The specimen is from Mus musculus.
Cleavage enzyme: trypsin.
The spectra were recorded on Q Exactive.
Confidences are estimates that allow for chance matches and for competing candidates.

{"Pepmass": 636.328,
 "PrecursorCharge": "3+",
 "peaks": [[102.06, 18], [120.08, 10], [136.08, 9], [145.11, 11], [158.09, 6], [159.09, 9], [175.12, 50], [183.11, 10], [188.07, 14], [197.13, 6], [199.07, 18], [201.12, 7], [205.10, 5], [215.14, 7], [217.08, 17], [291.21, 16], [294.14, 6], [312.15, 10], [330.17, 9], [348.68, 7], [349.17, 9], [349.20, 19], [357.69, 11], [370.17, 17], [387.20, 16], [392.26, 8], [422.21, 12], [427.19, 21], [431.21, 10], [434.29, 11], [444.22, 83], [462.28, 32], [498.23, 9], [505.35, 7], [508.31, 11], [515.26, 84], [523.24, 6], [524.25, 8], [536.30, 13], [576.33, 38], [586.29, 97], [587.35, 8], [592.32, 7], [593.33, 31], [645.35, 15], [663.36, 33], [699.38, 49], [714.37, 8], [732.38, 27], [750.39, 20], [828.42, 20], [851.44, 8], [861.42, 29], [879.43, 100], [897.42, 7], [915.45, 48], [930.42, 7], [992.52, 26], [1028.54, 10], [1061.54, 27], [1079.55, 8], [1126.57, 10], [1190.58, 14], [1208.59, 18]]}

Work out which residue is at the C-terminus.
Arginine, R.

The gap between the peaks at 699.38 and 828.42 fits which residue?
Gap of 129.04 observed, consistent with residue mass 129.04 for glutamate (E).

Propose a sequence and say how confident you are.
{"(itraq4)-GFLNSSELSELAAGPDR": "near certain"}

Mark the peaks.
175.12,y1
387.20,y3
444.22,y4
515.26,y5
586.29,y6
699.38,y7
828.42,y8
915.45,y9
1028.54,y10
349.20,b2
462.28,b3
576.33,b4
663.36,b5
750.39,b6
879.43,b7
992.52,b8
1079.55,b9
1208.59,b10
158.09,y1-17
370.17,y3-17
427.19,y4-17
498.23,y5-17
645.35,b5-18
732.38,b6-18
861.42,b7-18
1061.54,b9-18
1190.58,b10-18
434.29,a3
851.44,a7
183.11,int LS-18
199.07,int SE-18
201.12,int LS
217.08,int SE
312.15,int SEL-18
330.17,int SEL
102.06,imm. E
120.08,imm. F
145.11,tag ion

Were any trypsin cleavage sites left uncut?
The peptide contains none.

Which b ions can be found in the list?
b2, b3, b4, b5, b6, b7, b8, b9 and b10.

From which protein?
Elongation factor Ts, mitochondrial (Tsfm, Q9CZR8), residues 161 to 177.

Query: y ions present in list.
y1, y3, y4, y5, y6, y7, y8, y9 and y10.